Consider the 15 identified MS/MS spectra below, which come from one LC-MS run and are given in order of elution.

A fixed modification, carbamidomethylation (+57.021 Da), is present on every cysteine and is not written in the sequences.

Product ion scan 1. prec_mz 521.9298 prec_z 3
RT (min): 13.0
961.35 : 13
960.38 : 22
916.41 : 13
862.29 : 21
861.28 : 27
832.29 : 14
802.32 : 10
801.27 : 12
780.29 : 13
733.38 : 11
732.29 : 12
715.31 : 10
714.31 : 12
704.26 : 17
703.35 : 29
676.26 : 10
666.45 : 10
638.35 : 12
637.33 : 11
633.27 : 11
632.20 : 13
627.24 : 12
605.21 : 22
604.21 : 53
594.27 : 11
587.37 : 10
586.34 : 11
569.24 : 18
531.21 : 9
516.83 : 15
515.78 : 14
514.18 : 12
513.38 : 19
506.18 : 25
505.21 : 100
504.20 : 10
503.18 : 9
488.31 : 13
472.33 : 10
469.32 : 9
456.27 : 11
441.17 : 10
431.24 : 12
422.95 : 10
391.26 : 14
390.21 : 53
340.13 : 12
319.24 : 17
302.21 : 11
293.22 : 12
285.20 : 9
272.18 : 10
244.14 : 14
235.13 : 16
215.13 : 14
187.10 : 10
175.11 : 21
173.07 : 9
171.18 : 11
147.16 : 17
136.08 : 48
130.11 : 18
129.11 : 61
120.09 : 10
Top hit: KTPNQYEVVDASGR (high)
Modifications: none; Theoretical neutral mass: 1562.7689 Da; Bonds covered: 9 of 13; Precursor neutral mass: 1562.768 Da
Identified fragments: 505.21 = y5; 390.21 = y4; 604.21 = y6; 136.08 = Imm-Y; 703.35 = y7; 861.28 = b7; 506.18 = y5 isotope; 960.38 = b8; 605.21 = y6 isotope; 175.11 = y1; 569.24 = b5; 319.24 = y3; 704.26 = y7 isotope; 391.26 = y4 isotope; 832.29 = y8; 961.35 = b8 isotope; 732.29 = b6; 714.31 = b6-H2O; 431.24 = b7++; 441.17 = b4; 285.20 = b5++

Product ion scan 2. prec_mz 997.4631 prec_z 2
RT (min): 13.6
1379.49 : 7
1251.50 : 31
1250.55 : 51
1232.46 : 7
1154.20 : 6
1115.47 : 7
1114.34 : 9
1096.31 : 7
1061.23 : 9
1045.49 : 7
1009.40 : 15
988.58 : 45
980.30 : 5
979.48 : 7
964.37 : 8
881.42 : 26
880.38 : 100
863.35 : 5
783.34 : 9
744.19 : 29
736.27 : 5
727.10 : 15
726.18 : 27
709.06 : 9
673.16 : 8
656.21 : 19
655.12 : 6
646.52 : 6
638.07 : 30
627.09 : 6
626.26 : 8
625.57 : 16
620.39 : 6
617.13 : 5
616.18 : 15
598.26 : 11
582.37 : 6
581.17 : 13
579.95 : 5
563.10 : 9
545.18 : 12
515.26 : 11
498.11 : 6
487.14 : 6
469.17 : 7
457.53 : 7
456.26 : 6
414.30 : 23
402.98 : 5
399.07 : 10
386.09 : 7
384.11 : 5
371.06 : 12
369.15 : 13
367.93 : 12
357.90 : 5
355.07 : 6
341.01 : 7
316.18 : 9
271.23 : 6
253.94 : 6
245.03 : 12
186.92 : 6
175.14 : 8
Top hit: QAADETGAPGSEPGPNTPAAR (high)
Modifications: none; Theoretical neutral mass: 1992.9137 Da; Bonds covered: 10 of 20; Precursor neutral mass: 1992.912 Da
Identified fragments: 880.38 = y9; 1250.55 = y13; 988.58 = p-H2O++; 1251.50 = y13 isotope; 744.19 = b8; 726.18 = b8-H2O or y7; 881.42 = y9 isotope; 414.30 = y4; 656.21 = b7-NH3; 1009.40 = y10; 616.18 = b6; 369.15 = b4-NH3; 515.26 = y5; 598.26 = b6-H2O; 783.34 = y8; 1114.34 = b12; 673.16 = b7; 626.26 = y13++; 175.14 = y1; 1096.31 = b12-H2O; 1232.46 = y13-H2O; 1115.47 = b12 isotope; 386.09 = b4; 487.14 = a5; 498.11 = b5-NH3; 253.94 = b3-NH3; 655.12 = b7-H2O; 863.35 = y9-NH3; 617.13 = b6 isotope

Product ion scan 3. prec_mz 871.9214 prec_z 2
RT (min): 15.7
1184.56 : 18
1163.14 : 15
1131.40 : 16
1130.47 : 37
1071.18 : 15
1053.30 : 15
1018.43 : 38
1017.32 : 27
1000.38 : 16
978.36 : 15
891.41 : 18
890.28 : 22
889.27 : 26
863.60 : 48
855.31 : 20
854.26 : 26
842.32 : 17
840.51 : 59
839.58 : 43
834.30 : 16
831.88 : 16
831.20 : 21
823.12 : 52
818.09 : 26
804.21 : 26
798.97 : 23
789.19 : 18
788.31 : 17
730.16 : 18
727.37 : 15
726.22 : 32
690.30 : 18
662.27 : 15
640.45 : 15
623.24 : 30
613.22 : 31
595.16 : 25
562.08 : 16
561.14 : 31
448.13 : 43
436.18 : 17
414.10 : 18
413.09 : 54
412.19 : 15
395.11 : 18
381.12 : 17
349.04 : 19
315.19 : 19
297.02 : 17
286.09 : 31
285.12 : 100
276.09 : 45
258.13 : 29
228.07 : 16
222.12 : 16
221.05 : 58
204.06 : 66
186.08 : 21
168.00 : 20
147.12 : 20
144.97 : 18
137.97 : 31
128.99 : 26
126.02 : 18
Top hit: M[Oxidation]HQSLIQAQELGDEK (high)
Modifications: oxidation on M1; Theoretical neutral mass: 1741.8305 Da; Bonds covered: 10 of 14; Precursor neutral mass: 1741.828 Da
Identified fragments: 285.12 = b2; 413.09 = b3; 276.09 = y2; 448.13 = y4; 1130.47 = y10; 726.22 = b6; 613.22 = b5; 561.14 = y5; 1017.32 = y9; 889.27 = y8; 854.26 = b7; 128.99 = y1-H2O; 595.16 = b5-H2O; 147.12 = y1; 395.11 = b3-H2O; 414.10 = b3 isotope; 690.30 = y6; 1000.38 = y9-NH3; 1131.40 = y10 isotope; 727.37 = b6 isotope; 1053.30 = b9

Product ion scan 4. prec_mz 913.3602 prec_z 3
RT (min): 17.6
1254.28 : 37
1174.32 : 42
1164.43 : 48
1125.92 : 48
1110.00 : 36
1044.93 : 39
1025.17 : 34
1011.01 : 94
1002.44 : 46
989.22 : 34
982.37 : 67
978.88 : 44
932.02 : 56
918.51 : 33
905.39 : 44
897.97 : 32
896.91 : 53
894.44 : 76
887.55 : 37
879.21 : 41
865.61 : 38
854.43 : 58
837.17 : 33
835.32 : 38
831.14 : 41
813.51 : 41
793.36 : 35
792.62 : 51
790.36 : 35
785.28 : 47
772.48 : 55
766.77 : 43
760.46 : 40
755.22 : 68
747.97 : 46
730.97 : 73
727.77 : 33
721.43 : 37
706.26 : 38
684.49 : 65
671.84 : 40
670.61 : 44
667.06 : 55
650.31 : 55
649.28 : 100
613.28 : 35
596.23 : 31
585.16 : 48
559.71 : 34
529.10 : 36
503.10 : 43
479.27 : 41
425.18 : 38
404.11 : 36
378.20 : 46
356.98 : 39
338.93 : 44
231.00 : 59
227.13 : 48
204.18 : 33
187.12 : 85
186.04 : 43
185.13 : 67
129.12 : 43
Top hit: DDSGNETGAGEHEPEEDDVAVCYDK (fairly high)
Modifications: only the fixed ones; Theoretical neutral mass: 2737.0569 Da; Bonds covered: 9 of 24; Precursor neutral mass: 2737.059 Da
Identified fragments: 755.22 = y6; 982.37 = y17++; 684.49 = y5; 231.00 = b2; 854.43 = y7; 1125.92 = y20++; 585.16 = y4; 785.28 = y13++; 425.18 = y3

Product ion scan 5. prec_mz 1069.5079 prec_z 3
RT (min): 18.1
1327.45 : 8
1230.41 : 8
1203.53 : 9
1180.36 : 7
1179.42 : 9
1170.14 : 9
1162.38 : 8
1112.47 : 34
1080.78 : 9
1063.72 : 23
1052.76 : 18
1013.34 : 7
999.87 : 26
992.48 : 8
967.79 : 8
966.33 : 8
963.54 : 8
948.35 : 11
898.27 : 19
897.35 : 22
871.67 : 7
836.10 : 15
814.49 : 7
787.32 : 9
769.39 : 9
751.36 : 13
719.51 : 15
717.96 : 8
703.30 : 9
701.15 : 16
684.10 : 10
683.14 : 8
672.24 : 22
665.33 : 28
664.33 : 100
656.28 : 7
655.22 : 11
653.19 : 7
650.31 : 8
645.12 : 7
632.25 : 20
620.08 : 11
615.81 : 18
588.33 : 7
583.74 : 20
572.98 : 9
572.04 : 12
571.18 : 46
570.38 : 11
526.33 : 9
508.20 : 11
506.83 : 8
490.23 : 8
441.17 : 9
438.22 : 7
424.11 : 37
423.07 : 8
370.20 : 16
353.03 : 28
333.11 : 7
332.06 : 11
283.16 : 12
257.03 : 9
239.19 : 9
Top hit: QQLAM[Oxidation]LPGQPGAPSGSGSAQPPPGQQM[Oxidation]HYTR (fairly high)
Modifications: oxidation on M5 and oxidation on M27; Theoretical neutral mass: 3205.5033 Da; Bonds covered: 10 of 30; Precursor neutral mass: 3205.502 Da
Identified fragments: 664.33 = y11++; 571.18 = b5-NH3; 424.11 = b4-NH3; 1112.47 = y22++; 999.87 = y19++; 615.81 = y10++; 370.20 = b3; 836.10 = y15++; 572.04 = b5-NH3 isotope; 239.19 = b2-H2O; 257.03 = b2; 441.17 = b4; 1327.45 = y11; 966.33 = b9-NH3; 1230.41 = y10; 490.23 = y7++; 588.33 = b5

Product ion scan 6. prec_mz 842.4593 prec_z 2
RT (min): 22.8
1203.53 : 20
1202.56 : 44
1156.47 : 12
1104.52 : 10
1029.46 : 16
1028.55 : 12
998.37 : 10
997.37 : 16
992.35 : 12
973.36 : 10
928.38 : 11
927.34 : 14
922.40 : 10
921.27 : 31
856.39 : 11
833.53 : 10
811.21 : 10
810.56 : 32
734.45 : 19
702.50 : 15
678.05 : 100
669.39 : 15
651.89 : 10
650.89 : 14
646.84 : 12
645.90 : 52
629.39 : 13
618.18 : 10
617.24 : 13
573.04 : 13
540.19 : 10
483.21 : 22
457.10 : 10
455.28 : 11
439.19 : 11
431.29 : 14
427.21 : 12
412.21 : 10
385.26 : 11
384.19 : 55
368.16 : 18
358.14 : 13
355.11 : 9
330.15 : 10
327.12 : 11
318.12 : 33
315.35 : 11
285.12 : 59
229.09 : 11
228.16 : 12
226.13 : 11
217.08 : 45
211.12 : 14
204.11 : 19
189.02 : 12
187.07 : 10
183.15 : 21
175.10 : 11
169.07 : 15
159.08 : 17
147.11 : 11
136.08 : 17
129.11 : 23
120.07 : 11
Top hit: AAATAAAQTANLAAALQR (fairly high)
Modifications: none; Theoretical neutral mass: 1682.9064 Da; Bonds covered: 8 of 17; Precursor neutral mass: 1682.904 Da
Identified fragments: 285.12 = y2-H2O; 810.56 = b10-H2O; 368.16 = b5-H2O; 927.34 = y9; 629.39 = y6; 358.14 = a5; 1028.55 = y10; 1156.47 = y11; 175.10 = y1; 439.19 = b6-H2O; 315.35 = b4; 856.39 = y8; 457.10 = b6; 833.53 = p-H2O++

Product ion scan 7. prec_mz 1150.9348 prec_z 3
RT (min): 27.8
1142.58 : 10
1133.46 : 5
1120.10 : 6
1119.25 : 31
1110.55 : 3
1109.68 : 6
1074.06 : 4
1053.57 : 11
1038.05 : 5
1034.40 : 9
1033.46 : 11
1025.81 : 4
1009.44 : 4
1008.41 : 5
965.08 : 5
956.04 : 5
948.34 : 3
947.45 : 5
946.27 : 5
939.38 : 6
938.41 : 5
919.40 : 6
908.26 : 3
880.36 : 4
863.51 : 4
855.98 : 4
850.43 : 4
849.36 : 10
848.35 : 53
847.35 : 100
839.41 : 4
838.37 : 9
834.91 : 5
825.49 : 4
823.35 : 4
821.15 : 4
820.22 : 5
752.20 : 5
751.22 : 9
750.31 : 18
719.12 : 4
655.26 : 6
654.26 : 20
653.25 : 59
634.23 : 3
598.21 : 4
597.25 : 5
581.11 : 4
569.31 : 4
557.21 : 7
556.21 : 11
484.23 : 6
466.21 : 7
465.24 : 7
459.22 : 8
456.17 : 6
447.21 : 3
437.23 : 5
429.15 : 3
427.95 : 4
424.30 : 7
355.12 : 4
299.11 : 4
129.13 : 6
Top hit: GLGQQIAAVKPEPEWLQGDEATVSVPPPPPQSK (fairly high)
Modifications: none; Theoretical neutral mass: 3449.7831 Da; Bonds covered: 10 of 32; Precursor neutral mass: 3449.783 Da
Identified fragments: 847.35 = y8; 653.25 = y6; 848.35 = y8 isotope; 654.26 = y6 isotope; 750.31 = y7; 556.21 = y5; 1033.46 = y10; 1034.40 = y10 isotope; 751.22 = y7 isotope; 838.37 = b9; 459.22 = y4; 456.17 = a5; 484.23 = b5; 597.25 = b6; 1074.06 = b20++; 839.41 = b9 isotope

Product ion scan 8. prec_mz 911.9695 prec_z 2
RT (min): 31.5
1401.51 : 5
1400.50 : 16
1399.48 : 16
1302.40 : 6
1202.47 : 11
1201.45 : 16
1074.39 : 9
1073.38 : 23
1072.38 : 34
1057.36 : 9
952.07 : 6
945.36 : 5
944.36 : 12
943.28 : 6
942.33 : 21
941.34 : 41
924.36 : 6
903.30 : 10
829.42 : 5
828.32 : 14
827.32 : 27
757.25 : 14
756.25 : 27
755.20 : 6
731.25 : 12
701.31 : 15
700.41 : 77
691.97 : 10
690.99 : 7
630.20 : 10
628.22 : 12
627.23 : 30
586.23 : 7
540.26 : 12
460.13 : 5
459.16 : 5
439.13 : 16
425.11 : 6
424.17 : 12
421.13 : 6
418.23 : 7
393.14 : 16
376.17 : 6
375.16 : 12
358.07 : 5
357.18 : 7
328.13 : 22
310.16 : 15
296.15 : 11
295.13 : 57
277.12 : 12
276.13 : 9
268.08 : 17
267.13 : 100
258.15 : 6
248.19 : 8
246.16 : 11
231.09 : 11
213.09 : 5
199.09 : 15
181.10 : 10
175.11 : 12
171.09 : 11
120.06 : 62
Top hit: QFVIDYLNVTPDVSGR (fairly high)
Modifications: none; Theoretical neutral mass: 1821.9261 Da; Bonds covered: 8 of 15; Precursor neutral mass: 1821.924 Da
Identified fragments: 120.06 = Imm-F; 731.25 = y7; 175.11 = y1; 944.36 = y9; 375.16 = b3; 630.20 = y6; 903.30 = p-H2O++; 1057.36 = y10; 276.13 = b2; 248.19 = a2; 418.23 = y4; 357.18 = b3-H2O; 586.23 = b5-NH3; 258.15 = b2-H2O; 945.36 = y9 isotope

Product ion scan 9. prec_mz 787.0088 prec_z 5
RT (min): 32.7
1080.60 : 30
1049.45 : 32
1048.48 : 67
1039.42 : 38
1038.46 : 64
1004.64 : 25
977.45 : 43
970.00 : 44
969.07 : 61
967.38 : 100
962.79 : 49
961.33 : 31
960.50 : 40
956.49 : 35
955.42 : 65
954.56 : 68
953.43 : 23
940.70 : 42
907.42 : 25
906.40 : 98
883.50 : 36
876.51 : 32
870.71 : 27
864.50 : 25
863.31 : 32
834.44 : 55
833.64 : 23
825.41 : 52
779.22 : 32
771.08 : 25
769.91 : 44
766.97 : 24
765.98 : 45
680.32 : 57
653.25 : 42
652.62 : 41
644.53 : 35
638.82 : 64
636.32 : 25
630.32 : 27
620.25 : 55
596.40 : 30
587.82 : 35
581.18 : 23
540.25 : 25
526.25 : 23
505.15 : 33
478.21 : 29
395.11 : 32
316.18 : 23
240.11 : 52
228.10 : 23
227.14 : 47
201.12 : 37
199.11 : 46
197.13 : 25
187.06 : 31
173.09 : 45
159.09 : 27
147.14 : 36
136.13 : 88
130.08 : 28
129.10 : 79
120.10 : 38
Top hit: EKPNSLKPLALLPEYDDAGNVQSYLHPYEFELLK (fairly high)
Modifications: none; Theoretical neutral mass: 3930.0091 Da; Bonds covered: 6 of 33; Precursor neutral mass: 3930.008 Da
Identified fragments: 136.13 = Imm-Y; 129.10 = y1-H2O; 1038.46 = y8; 962.79 = b17++; 765.98 = b14++; 1039.42 = y8 isotope; 120.10 = Imm-F; 147.14 = y1; 596.40 = b11++; 1004.64 = y17++; 540.25 = b10++; 953.43 = b17-H2O++

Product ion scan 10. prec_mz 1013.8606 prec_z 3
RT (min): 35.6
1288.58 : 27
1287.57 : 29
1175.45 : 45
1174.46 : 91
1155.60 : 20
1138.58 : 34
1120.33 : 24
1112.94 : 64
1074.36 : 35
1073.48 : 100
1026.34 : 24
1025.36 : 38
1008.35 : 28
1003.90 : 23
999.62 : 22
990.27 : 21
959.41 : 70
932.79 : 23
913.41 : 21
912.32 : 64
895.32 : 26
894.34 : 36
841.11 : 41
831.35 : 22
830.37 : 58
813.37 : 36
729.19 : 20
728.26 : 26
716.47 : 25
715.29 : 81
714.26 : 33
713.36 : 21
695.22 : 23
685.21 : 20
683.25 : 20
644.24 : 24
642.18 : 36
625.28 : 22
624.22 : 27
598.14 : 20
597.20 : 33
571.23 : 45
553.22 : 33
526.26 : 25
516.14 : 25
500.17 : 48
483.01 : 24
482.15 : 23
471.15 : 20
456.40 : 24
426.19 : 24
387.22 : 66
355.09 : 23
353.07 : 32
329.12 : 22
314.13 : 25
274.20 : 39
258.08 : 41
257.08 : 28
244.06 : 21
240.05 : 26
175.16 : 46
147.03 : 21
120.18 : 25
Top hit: EQLEAAAQALLGSDQQVLTNEDGSALLVR (high)
Modifications: none; Theoretical neutral mass: 3038.5520 Da; Bonds covered: 16 of 28; Precursor neutral mass: 3038.560 Da
Identified fragments: 1073.48 = y10; 1174.46 = y11; 715.29 = y7; 959.41 = y9; 387.22 = y3; 912.32 = b9; 830.37 = y8; 500.17 = y4 or b4; 175.16 = y1; 571.23 = y5 or b5; 1175.45 = y11 isotope; 841.11 = b8; 258.08 = b2; 274.20 = y2; 1025.36 = b10; 642.18 = b6; 894.34 = b9-H2O; 1074.36 = y10 isotope; 1138.58 = b11; 553.22 = y5-H2O or b5-H2O; 353.07 = b3-H2O; 1287.57 = y12; 257.08 = y2-NH3; 1288.58 = y12 isotope; 624.22 = b6-H2O; 240.05 = b2-H2O; 716.47 = y7 isotope; 644.24 = y12++; 1026.34 = b10 isotope; 482.15 = b4-H2O or y4-H2O; 695.22 = b7-H2O; 831.35 = y8 isotope; 713.36 = b7; 913.41 = b9 isotope

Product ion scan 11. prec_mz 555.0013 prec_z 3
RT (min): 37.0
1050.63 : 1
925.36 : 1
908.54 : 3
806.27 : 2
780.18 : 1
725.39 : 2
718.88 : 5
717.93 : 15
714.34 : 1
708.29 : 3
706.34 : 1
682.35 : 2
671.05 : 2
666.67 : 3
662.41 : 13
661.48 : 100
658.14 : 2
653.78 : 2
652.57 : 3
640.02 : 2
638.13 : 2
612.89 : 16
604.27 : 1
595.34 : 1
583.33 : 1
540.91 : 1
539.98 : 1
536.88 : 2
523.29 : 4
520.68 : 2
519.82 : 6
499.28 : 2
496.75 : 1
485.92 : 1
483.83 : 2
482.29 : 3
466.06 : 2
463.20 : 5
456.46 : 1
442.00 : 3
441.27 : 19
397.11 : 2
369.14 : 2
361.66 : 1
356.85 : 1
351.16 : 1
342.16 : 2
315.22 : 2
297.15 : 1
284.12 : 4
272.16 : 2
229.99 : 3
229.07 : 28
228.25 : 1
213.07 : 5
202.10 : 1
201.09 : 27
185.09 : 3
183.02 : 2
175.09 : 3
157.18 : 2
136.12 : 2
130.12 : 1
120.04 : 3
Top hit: DLLPDALSLLLARPR (high)
Modifications: none; Theoretical neutral mass: 1661.9828 Da; Bonds covered: 8 of 14; Precursor neutral mass: 1661.982 Da
Identified fragments: 661.48 = y12++; 229.07 = b2; 201.09 = a2; 441.27 = y12+++; 612.89 = y11++; 717.93 = y13++; 519.82 = y9++; 463.20 = y8++; 908.54 = y8-NH3; 175.09 = y1; 482.29 = y4-NH3; 342.16 = b3; 725.39 = y6; 272.16 = y2

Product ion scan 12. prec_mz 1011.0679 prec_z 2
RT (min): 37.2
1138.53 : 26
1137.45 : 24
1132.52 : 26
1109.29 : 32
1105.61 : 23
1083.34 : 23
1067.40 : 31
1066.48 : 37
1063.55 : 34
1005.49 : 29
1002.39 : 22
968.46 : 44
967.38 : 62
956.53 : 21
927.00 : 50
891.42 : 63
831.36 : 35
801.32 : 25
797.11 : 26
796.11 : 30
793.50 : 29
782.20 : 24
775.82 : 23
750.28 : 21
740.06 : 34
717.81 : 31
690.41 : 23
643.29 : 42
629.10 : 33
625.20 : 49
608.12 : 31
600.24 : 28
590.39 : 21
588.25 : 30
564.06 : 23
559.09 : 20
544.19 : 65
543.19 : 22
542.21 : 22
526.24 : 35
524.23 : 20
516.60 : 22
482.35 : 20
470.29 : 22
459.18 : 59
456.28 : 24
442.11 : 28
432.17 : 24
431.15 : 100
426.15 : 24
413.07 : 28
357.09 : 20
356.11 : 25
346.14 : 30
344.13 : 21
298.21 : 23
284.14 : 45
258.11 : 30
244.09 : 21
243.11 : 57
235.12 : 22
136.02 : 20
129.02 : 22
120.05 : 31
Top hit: STLEIVLQAVHELELAQK (high)
Modifications: none; Theoretical neutral mass: 2020.1205 Da; Bonds covered: 9 of 17; Precursor neutral mass: 2020.121 Da
Identified fragments: 431.15 = b4; 544.19 = b5; 967.38 = y8; 459.18 = y4; 625.20 = b6-H2O; 284.14 = b3-H2O; 968.46 = y8 isotope; 643.29 = b6; 1066.48 = y9; 526.24 = b5-H2O; 1067.40 = y9 isotope; 588.25 = y5; 796.11 = y14++; 346.14 = y3; 258.11 = y2-NH3; 442.11 = y4-NH3; 413.07 = b4-H2O; 432.17 = b4 isotope; 1137.45 = y10; 129.02 = y1-H2O

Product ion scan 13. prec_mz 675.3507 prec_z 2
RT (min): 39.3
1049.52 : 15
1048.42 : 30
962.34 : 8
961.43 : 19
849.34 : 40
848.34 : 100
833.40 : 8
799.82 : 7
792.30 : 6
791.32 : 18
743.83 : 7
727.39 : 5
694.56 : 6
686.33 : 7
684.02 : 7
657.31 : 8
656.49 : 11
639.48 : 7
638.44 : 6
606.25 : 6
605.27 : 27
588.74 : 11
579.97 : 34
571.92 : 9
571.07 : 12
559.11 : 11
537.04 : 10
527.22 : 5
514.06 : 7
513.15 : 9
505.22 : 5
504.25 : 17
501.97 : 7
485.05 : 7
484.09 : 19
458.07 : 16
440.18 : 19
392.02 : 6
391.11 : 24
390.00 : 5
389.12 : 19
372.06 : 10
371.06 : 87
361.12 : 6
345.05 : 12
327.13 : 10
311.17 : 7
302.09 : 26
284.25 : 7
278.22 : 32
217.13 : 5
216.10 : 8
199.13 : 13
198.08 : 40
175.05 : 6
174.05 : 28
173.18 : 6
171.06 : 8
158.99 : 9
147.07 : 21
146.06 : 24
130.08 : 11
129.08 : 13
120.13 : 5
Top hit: [Acetyl]-MQSIGWTLIMK (high)
Modifications: acetylation on the N-terminus; Theoretical neutral mass: 1348.6883 Da; Bonds covered: 10 of 10; Precursor neutral mass: 1348.687 Da
Identified fragments: 848.34 = y7; 371.06 = b3-H2O; 849.34 = y7 isotope; 579.97 = y10-H2O++; 278.22 = y2; 1048.42 = y9; 174.05 = b1; 605.27 = y5; 302.09 = b2; 391.11 = y3; 146.06 = a1; 147.07 = y1; 484.09 = b4-H2O; 961.43 = y8; 389.12 = b3; 791.32 = y6; 504.25 = y4; 1049.52 = y9 isotope; 129.08 = y1-H2O; 559.11 = b5; 588.74 = y10++; 158.99 = Imm-W; 962.34 = y8 isotope; 392.02 = y3 isotope; 792.30 = y6 isotope; 606.25 = y5 isotope; 361.12 = a3; 505.22 = y4 isotope; 727.39 = b6-H2O; 390.00 = b3 isotope

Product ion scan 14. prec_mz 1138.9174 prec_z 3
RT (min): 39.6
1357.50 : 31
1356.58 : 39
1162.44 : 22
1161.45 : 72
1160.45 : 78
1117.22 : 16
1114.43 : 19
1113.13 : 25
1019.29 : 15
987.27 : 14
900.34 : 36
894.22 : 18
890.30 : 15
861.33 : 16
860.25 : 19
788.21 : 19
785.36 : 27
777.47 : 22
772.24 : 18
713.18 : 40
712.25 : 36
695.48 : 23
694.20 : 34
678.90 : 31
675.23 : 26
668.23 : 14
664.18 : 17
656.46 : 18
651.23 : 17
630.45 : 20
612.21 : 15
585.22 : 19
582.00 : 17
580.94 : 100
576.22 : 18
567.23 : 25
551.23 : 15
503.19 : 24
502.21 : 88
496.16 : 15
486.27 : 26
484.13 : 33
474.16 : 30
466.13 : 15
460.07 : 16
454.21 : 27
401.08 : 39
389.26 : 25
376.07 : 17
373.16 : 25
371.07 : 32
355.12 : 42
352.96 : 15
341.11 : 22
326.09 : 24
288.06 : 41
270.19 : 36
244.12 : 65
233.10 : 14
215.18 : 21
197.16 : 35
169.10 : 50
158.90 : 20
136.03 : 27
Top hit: GTEITPLPENLITGYMLGGTPVPYDEAVLEPK (fairly high)
Modifications: none; Theoretical neutral mass: 3413.7316 Da; Bonds covered: 14 of 31; Precursor neutral mass: 3413.730 Da
Identified fragments: 580.94 = y10++; 502.21 = b5; 1160.45 = y10; 1161.45 = y10 isotope; 244.12 = y2; 355.12 = y3-H2O; 288.06 = b3; 401.08 = b4; 1356.58 = y12; 712.25 = b7; 900.34 = y8; 484.13 = b5-H2O; 678.90 = y12++; 1357.50 = y12 isotope; 474.16 = a5; 785.36 = y7; 136.03 = Imm-Y; 486.27 = y4; 373.16 = y3; 567.23 = y5-H2O; 503.19 = b5 isotope; 158.90 = b2; 630.45 = y11++; 585.22 = y5

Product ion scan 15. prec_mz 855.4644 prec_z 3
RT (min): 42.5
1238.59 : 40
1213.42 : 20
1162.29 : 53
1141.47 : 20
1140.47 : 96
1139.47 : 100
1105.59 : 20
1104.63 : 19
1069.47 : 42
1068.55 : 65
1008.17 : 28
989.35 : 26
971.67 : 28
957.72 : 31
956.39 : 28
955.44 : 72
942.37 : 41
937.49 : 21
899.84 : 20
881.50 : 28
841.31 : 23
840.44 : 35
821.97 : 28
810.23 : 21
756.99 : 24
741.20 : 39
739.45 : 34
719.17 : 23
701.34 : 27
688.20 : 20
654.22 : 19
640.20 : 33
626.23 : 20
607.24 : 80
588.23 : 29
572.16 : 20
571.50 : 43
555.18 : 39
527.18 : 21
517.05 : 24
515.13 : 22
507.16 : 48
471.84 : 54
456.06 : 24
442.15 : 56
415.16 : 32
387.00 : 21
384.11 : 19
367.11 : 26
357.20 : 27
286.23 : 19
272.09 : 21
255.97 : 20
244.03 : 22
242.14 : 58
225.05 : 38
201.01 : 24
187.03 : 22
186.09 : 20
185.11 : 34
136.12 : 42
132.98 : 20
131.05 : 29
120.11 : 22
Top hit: IQDCAVAALAEALVALDVSVIHSAK (high)
Modifications: only the fixed ones; Theoretical neutral mass: 2563.3680 Da; Bonds covered: 14 of 24; Precursor neutral mass: 2563.371 Da
Identified fragments: 1139.47 = y11; 607.24 = b12++; 955.44 = y9; 1068.55 = y10; 242.14 = b2; 442.15 = y4; 1162.29 = y23++; 1069.47 = y10 isotope; 942.37 = b9; 1238.59 = y12; 555.18 = y5; 741.20 = y7 or b7-NH3; 225.05 = b2-NH3; 840.44 = y8; 588.23 = b5; 956.39 = y9 isotope; 357.20 = b3; 989.35 = y20++; 201.01 = y2-NH3; 517.05 = b4; 841.31 = y8 isotope; 937.49 = y9-H2O; 1213.42 = b12; 1104.63 = y22++; 654.22 = y6

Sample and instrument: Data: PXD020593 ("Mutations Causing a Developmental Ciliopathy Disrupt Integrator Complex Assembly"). The study's record names Drosophila melanogaster and Homo sapiens. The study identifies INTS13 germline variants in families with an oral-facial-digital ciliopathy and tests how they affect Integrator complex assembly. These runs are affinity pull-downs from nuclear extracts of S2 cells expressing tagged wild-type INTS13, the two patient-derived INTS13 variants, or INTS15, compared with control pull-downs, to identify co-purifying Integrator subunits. Sample conditions: strain: S2. Protease: trypsin. The measurements were made on Orbitrap Fusion. Expect fragment mass errors of up to 0.5 m/z.